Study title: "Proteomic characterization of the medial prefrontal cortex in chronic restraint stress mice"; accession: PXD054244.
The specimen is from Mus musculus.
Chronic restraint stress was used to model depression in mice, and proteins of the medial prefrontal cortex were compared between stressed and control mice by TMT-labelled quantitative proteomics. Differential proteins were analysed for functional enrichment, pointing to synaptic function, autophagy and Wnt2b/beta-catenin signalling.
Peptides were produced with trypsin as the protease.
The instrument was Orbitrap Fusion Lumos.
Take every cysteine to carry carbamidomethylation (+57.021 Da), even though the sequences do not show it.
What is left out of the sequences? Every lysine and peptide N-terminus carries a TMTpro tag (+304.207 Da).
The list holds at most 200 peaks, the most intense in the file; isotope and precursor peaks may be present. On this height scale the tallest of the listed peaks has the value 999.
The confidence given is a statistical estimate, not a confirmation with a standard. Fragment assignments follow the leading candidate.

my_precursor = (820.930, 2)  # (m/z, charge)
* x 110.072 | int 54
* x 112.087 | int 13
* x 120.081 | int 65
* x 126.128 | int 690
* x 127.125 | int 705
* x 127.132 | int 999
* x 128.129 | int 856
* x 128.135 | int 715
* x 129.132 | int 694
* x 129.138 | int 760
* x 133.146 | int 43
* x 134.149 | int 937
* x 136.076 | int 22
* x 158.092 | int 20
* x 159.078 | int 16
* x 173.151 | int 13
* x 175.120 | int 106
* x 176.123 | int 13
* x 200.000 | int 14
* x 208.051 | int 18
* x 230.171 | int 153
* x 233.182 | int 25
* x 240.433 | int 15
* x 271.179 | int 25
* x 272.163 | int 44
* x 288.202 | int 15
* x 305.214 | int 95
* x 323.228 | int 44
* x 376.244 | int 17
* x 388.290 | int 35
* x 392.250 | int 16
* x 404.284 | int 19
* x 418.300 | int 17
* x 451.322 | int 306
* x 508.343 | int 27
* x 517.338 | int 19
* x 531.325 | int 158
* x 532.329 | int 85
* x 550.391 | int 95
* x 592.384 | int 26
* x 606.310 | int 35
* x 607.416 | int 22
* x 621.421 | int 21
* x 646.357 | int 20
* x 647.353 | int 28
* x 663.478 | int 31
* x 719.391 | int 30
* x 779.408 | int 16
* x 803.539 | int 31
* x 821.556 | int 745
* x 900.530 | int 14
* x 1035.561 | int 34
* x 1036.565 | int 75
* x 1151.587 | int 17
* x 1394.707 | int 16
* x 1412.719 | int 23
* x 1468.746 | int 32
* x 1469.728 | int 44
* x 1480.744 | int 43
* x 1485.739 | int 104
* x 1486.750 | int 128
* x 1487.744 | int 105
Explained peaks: 175.120 y1 +R, 288.202 y2 +I, 531.325 y5 +SGV, 646.357 y6 +D, 1035.561 y9 +LFE, 606.310 b3 +GED, 719.391 b4 +L, 158.092 y1-NH3, 271.179 y2-NH3, 112.087 imm R-NH3, 120.081 imm F, 305.214 cleaved tag, 126.128 reporter ion, 127.125 reporter ion, 127.132 reporter ion, 128.129 reporter ion, 128.135 reporter ion, 129.132 reporter ion, 129.138 reporter ion, 133.146 reporter ion, 134.149 reporter ion, 176.123 y1 isotope, 532.329 y5 isotope
Top candidate: GEDLFEDSGVIR
Certainty: almost certain, 99%
Modifications: only the fixed ones; Formula: C65[13C]7H114N16[15N]2O25; Theoretical neutral mass: 1639.8378 Da; Matched intensity: 74%; Backbone bonds with an ion: 6 of 11; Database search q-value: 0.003; Observed mass: 1639.845 Da; Order taken from the database: G1-D3, F5-E6, S8-V10